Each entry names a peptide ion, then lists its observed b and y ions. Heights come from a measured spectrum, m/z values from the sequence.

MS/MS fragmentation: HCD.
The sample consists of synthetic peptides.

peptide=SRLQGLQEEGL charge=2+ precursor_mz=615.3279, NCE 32
132.102=430[y1]  189.123=729[y2]  244.140=110[b2]  271.656=10[b5^2]  318.166=80[y3]  328.198=80[b6^2]  357.224=90[b3]  392.227=100[b7^2]
447.209=60[y4]  456.749=160[b8^2]  485.283=519[b4]  521.270=20[b9^2]  542.305=260[b5]  549.781=20[b10^2]  575.267=50[y5]  655.389=989[b6]
783.447=999[b7]  912.490=919[b8]  1041.532=789[b9]  1098.554=410[b10]

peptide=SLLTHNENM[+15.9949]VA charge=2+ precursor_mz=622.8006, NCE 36
189.123=240[y2]  201.123=629[b2]  314.207=80[b3]  336.159=70[y3]  415.255=50[b4]  455.225=140[b8^2]  528.743=190[b9^2]  552.314=100[b5]
666.357=130[b6]  795.400=350[b7]  909.442=999[b8]  1056.478=370[b9]

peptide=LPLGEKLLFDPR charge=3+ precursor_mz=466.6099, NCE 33
175.119=70[y1]  211.144=120[b2]  272.172=999[y2]  319.697=30[b6^2]  324.179=10[y5^2]  376.239=30[b7^2]  387.199=50[y3]  444.769=30[y7^2]
534.267=210[y4]  537.801=110[y9^2]  594.343=170[y10^2]  638.387=60[b6]  642.869=90[y11^2]  647.351=220[y5]  751.471=30[b7]  760.435=140[y6]
888.530=30[y7]  1074.594=40[y9]

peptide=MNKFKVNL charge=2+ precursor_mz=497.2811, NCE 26
132.102=160[y1]  246.091=539[b2]  246.145=300[y2]  345.213=90[y3]  374.186=130[b3]  374.739=260[y6^2]  431.761=819[y7^2]  473.308=220[y4]
521.254=150[b4]  620.377=919[y5]  649.349=110[b5]  748.472=999[y6]  862.515=539[y7]

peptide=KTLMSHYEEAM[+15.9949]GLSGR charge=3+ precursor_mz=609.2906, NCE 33
175.119=550[y1]  230.150=100[b2]  232.140=150[y2]  318.660=50[y6^2]  319.172=450[y3]  343.234=50[b3]  349.686=225[b6^2]  354.179=25[y7^2]
431.218=125[b7^2]  432.257=150[y4]  489.278=999[y5]  495.739=250[b8^2]  560.261=225[b9^2]  561.307=50[b5]  595.779=200[b10^2]  633.283=250[y11^2]
636.313=300[y6]  669.297=50[b11^2]  676.799=225[y12^2]  698.365=350[b6]  707.350=325[y7]  742.319=175[y13^2]  798.861=150[y14^2]  836.393=250[y8]
849.385=375[y15^2]  861.429=50[b7]  965.436=300[y9]  990.471=50[b8]  1128.499=250[y10]  1190.551=50[b10]  1352.590=50[y12]

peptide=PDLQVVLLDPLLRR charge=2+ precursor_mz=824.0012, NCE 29
175.119=100[y1]  213.087=30[b2]  326.171=40[b3]  331.220=10[y2]  454.230=120[b4]  553.298=210[b5]  652.366=200[b6]  654.441=999[y5]
661.419=20[y11^2]  717.961=669[y12^2]  765.451=110[b7]  769.468=30[y6]  775.475=20[y13^2]  878.535=80[b8]  882.552=20[y7]  993.562=350[b9]
995.636=40[y8]  1094.704=30[y9]  1193.773=20[y10]  1472.884=20[b13]

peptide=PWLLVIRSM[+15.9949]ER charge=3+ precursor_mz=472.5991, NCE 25
175.119=30[y1]  284.139=250[b2]  397.223=60[b3]  404.211=20[y6^2]  453.745=70[y7^2]  510.287=240[y8^2]  566.829=999[y9^2]  659.869=689[y10^2]

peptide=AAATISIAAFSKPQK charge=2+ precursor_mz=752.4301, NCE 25
214.119=91[b3]  315.166=272[b4]  372.224=363[y3]  428.250=91[b5]  500.319=182[y4]  587.351=182[y5]  645.874=272[y12^2]  681.393=363[y13^2]
734.420=363[y6]  805.457=454[y7]  876.494=908[y8]  989.578=272[y9]  1076.610=999[y10]  1189.694=182[y11]

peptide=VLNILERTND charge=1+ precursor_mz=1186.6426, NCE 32
213.160=140[b2]  327.203=889[b3]  440.287=769[b4]  505.237=999[y4]  553.371=230[b5]  634.279=220[y5]  682.413=260[b6]  838.515=679[b7]
1053.605=989[b9]

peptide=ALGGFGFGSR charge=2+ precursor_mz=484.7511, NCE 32
175.119=30[y1]  185.128=170[b2]  242.150=30[b3]  299.171=20[b4]  319.172=50[y3]  335.669=20[y6^2]  449.233=10[y9^2]  466.241=50[y4]
523.262=260[y5]  670.331=90[y6]  727.352=130[y7]  784.374=999[y8]  897.458=20[y9]